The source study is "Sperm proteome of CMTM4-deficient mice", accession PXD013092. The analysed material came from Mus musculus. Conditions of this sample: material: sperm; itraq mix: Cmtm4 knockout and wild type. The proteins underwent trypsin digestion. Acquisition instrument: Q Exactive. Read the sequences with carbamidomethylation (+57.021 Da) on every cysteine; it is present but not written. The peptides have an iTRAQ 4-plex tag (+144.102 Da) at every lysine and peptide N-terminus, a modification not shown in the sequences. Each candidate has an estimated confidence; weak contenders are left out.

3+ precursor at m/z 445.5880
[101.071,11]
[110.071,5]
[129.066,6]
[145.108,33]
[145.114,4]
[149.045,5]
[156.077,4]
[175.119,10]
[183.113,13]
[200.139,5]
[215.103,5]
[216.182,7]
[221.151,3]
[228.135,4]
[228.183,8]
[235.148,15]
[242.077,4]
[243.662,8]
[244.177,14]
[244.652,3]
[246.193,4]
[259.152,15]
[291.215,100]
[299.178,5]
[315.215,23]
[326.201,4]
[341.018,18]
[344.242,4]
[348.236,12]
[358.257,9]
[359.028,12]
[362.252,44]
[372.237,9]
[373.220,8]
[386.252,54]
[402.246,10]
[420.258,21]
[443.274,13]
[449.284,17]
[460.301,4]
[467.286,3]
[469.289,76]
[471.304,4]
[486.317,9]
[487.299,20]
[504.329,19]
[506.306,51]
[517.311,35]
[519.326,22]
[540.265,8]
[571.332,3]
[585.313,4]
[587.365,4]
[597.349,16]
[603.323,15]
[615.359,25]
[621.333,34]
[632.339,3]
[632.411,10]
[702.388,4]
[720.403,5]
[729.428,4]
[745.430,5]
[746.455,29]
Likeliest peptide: VAATQVDGSAK
Confidence: 0.99
Calculated mass: 1333.7445 Da
Precursor mass error: -1.8 ppm
Matched intensity: 61%
Measured neutral mass: 1333.742 Da
Order not fixed by the main ion series: none
Interpreted peaks: 101.071 = imm(Q), 145.108 = intact tag, 200.139 = internal-QV-CO, 215.103 = internal-VD, 216.182 = a1, 228.135 = internal-QV, 244.177 = b1, 244.652 = y4-H2O 2+, 291.215 = y1, 315.215 = b2, 344.242 = y2-H2O, 358.257 = a3, 362.252 = y2, 386.252 = b3, 449.284 = y3, 469.289 = b4-H2O, 487.299 = b4, 506.306 = y4, 587.365 = a5, 597.349 = b5-H2O, 603.323 = y5-H2O, 615.359 = b5, 621.333 = y5, 702.388 = y6-H2O, 720.403 = y6